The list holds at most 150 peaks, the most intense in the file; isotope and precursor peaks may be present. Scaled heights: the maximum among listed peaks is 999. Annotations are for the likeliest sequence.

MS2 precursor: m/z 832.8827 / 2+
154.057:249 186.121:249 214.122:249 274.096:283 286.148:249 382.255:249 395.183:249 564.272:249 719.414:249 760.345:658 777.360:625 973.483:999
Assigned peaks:
| m/z | ion |
|---|---|
| 564.272 | y5 |
| 777.360 | y7 |
| 973.483 | y9 |
| 760.345 | y7-NH3 |
Top candidate: ALSGESM[+15.9949]PVNVSENSK, 0.60

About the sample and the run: The sample: organism: Helicobacter pylori. Enzyme: trypsin.